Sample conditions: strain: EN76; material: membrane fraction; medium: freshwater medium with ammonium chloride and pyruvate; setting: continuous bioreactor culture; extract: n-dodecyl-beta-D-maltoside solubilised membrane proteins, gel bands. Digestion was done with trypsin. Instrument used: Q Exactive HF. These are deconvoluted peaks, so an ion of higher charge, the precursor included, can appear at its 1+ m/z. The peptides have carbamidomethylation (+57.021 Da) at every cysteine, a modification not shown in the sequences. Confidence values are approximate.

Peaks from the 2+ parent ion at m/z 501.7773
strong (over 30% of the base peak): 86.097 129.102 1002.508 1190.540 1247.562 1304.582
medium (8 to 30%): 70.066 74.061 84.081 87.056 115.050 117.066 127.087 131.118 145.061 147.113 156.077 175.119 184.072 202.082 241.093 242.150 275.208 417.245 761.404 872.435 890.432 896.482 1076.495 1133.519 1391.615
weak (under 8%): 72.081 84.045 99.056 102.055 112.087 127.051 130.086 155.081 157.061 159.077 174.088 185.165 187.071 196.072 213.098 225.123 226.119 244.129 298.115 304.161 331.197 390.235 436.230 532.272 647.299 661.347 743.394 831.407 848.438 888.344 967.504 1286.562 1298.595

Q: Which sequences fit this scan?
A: LQEEIDKK [secure]

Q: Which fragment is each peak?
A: y1 = 147.113, y2 = 275.208, y3 = 390.235, y6 = 761.404, b2 = 242.150, y1-H2O = 129.102, y1-NH3 = 130.086, y6-H2O = 743.394, y7-NH3 = 872.435, y7-H2O++ = 436.230, b2-NH3 = 225.123, immonium E-H2O = 84.045, immonium K-NH3 = 84.081, immonium L/I = 86.097, immonium E = 102.055

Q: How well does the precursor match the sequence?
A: m/z (calc) = 501.7769; error = +0.7 ppm.

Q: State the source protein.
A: Uncharacterized protein (NVIE_027010, A0A060HNE0), residues 112 to 119.

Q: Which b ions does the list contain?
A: b2.

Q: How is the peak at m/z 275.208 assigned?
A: Peak m/z 275.208 -> y2: the last 2 residues (KK), charge 1+.